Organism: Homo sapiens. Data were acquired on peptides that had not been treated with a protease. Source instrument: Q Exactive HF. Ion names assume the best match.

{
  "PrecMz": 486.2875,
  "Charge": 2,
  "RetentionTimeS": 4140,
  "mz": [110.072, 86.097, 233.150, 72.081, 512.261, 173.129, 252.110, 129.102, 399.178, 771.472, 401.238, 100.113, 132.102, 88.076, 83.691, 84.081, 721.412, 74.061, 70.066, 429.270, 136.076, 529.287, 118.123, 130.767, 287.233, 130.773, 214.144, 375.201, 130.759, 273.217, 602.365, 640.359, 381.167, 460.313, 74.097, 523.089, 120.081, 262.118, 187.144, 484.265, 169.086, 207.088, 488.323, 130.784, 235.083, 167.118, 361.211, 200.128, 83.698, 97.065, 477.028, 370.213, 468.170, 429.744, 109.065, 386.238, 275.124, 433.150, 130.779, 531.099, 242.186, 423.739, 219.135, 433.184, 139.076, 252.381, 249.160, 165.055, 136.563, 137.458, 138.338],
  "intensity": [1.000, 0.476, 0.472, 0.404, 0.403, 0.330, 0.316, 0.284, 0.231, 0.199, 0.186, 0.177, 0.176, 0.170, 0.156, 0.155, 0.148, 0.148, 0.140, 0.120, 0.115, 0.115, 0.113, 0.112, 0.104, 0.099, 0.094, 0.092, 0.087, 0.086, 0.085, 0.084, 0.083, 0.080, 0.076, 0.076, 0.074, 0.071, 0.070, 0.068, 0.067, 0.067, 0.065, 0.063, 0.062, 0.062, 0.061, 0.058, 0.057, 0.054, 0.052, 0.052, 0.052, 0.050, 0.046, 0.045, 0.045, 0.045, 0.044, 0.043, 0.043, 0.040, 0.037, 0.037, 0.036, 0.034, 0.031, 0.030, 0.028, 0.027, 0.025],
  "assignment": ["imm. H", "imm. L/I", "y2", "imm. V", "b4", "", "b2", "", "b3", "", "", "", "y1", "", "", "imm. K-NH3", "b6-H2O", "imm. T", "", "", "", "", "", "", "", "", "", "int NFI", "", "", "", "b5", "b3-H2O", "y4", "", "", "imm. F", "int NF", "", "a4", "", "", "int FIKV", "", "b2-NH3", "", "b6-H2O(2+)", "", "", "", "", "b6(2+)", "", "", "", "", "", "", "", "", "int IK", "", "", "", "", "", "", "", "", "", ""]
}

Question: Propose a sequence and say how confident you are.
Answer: HNFIKVTL
Est. probability: 0.99